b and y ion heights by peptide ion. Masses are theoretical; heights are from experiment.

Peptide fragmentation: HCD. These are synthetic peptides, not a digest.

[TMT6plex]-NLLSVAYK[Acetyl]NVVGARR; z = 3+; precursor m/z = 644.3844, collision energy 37
175.119 → 98 = y1
230.143 → 9 = y4++
279.677 → 13 = y5++
344.213 → 36 = b1
386.233 → 15 = y7++
402.257 → 7 = y3
457.297 → 53 = b2
459.279 → 21 = y4
558.347 → 35 = y5
570.381 → 44 = b3
657.413 → 100 = b4
756.482 → 56 = b5
771.458 → 24 = y7
827.519 → 86 = b6
879.017 → 11 = b14++
990.582 → 30 = b7

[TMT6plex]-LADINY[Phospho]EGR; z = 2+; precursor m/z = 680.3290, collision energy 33
175.119 → 100 = y1
232.140 → 54 = y2
343.254 → 37 = b1
361.183 → 6 = y3
414.291 → 21 = b2
529.318 → 88 = b3
642.402 → 12 = b4
718.256 → 11 = y5
756.445 → 19 = b5
831.340 → 54 = y6
946.367 → 12 = y7
1017.404 → 25 = y8
1128.518 → 18 = b7

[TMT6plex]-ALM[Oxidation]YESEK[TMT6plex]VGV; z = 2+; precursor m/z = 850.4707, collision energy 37
301.207 → 100 = b1
414.291 → 69 = b2
561.327 → 11 = b3
631.434 → 33 = y4
713.886 → 16 = b8++
724.390 → 4 = b4
763.420 → 6 = b9++
791.931 → 4 = b10++
847.509 → 29 = y6
853.433 → 5 = b5
940.465 → 2 = b6
976.551 → 15 = y7
1069.507 → 3 = b7
1139.615 → 18 = y8
1286.650 → 3 = y9

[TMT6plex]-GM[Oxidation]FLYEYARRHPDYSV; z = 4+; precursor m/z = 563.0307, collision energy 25
118.086 → 7 = y1
205.118 → 4 = y2
287.192 → 2 = b1
434.227 → 19 = b2
519.248 → 4 = y12+++
556.943 → 1 = y13+++
557.287 → 4 = b11+++
581.295 → 56 = b3
627.980 → 11 = b13+++
632.315 → 7 = y10++
682.335 → 12 = b14+++
694.380 → 8 = b4
696.836 → 20 = y11++
711.346 → 36 = b15+++
778.368 → 100 = y12++
834.910 → 6 = y13++

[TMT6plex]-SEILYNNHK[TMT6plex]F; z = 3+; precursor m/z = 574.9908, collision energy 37
166.086 → 4 = y1
317.202 → 4 = b1
330.705 → 17 = y3++
446.245 → 57 = b2
523.344 → 72 = y2
559.329 → 97 = b3
660.403 → 28 = y3
672.413 → 100 = b4
774.446 → 10 = y4
835.476 → 33 = b5
888.489 → 14 = y5
949.519 → 27 = b6
1051.552 → 5 = y6
1063.562 → 22 = b7

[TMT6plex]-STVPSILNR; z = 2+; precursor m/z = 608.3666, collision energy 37
175.119 → 56 = y1
289.162 → 7 = y2
317.202 → 25 = b1
402.246 → 7 = y3
418.250 → 58 = b2
515.330 → 6 = y4
517.318 → 100 = b3
602.362 → 7 = y5
614.371 → 3 = b4
699.415 → 80 = y6
701.403 → 84 = b5
798.483 → 18 = y7
814.487 → 45 = b6
899.531 → 24 = y8
927.571 → 13 = b7